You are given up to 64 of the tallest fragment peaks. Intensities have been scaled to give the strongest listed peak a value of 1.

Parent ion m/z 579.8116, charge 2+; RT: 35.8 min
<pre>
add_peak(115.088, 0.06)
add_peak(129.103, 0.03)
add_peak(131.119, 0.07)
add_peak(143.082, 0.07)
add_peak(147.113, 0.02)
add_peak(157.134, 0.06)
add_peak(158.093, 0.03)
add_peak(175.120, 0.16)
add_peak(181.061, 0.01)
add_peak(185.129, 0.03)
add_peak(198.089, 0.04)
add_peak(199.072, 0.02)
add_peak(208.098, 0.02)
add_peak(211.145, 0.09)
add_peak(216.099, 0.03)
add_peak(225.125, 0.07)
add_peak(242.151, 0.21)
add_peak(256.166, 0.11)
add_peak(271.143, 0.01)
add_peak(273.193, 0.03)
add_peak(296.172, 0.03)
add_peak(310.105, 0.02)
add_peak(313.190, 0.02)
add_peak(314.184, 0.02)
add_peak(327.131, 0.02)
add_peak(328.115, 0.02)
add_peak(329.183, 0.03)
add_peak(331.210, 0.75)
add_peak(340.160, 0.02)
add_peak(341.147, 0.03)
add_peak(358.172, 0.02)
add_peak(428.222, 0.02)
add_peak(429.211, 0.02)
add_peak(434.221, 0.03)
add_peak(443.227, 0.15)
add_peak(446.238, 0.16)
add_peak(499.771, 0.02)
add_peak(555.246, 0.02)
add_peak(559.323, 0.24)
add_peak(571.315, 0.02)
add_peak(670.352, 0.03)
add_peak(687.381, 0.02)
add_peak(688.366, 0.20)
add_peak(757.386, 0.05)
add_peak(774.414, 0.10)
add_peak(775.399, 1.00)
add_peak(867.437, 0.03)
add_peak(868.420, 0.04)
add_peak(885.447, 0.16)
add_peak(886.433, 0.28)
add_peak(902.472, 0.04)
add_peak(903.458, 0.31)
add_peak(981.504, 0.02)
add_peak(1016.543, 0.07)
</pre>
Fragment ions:
y7: 775.399
y3: 331.210
y8: 903.458
y8-NH3: 886.433
y5: 559.323
internal-IQ: 242.151
y6: 688.366
y1: 175.120
y4: 446.238
y8-H2O²⁺: 443.227
b3: 256.166
b2: 143.082
y9: 1016.543
internal-AI-CO: 157.134
a2: 115.088
y7-H2O: 757.386
internal-QS-H2O: 198.089
internal-QS: 216.099
y6-H2O: 670.352
internal-AI: 185.129
y1-NH3: 158.093
internal-IQS: 329.183
y3-NH3: 314.184
y4-NH3: 429.211
y9-H2O²⁺: 499.771
internal-AIQ: 313.190
Candidate: AAIQSQ[+0.9840]LDGVR
Probability: 0.98
Elemental formula: C48H83N15O18; Matched intensity: 80%; Source protein: Exocyst complex component 3 (EXOC3, O60645); Observed mass: 1157.609 Da; Stretches of unproven order: G9-V10

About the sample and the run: The sample material stems from Homo sapiens. The digest was prepared with trypsin. Peptide fragmentation: HCD.